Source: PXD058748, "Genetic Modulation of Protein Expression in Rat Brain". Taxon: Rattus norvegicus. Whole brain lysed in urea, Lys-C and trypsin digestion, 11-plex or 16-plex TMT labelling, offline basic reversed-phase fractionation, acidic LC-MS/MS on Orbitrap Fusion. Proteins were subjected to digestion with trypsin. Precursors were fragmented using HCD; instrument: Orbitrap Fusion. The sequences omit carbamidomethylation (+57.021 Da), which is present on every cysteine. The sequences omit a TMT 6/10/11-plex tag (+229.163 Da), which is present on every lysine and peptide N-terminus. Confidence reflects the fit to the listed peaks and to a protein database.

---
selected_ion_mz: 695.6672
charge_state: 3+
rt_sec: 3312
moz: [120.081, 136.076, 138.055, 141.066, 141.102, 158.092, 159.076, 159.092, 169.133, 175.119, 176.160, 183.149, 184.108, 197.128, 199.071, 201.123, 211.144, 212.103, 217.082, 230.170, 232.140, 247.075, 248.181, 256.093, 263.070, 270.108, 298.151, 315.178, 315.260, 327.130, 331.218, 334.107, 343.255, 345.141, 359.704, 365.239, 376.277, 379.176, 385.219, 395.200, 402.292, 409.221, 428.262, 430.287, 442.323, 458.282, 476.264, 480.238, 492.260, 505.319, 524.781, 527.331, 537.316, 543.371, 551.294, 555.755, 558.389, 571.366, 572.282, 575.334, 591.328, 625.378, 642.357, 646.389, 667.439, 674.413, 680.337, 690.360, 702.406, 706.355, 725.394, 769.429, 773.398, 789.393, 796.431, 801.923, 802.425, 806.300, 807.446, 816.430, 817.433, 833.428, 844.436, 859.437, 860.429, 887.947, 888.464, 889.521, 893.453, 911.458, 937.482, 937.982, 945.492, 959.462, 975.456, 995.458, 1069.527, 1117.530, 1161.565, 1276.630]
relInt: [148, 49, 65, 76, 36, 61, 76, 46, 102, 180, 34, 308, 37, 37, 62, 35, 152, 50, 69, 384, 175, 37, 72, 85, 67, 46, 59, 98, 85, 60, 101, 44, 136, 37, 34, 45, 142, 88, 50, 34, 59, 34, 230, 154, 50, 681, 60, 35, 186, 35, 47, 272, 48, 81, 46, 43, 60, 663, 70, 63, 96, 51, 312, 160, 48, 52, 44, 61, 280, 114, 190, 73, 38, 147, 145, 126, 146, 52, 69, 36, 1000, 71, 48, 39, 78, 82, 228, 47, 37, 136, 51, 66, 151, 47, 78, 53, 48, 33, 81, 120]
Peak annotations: 158.092 y1-NH3, 175.119 y1, 230.170 whole tag, 232.140 y2, 315.178 y3-CH4SO, 315.260 a1, 334.107 int. DAM(ox), 343.255 b1, 345.141 int. DAGT, 379.176 y3, 428.262 y4-CH4SO, 430.287 a2, 458.282 b2, 492.260 y4, 527.331 y5-CH4SO, 543.371 a3, 571.366 b3, 591.328 y5, 642.357 y6-CH4SO, 674.413 a4, 702.406 b4, 706.355 y6, 789.393 y7-CH4SO, 817.433 b5, 860.429 y8-CH4SO, 888.464 b6, 945.492 b7, 975.456 y9-CH4SO, 1161.565 b9
Matches:
1. LDLMDAGTDAM(ox)DVLM(ox)GR (near certain)
Formula: C82[13C]4H146N21[15N]O31S3 | Precursor error: +0.3 ppm | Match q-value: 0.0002 | Source protein: Dynamin-1-like protein (Dnm1l, O35303) | Taxon: Rattus norvegicus | Stretches of unproven order: T8-D9, A10-M11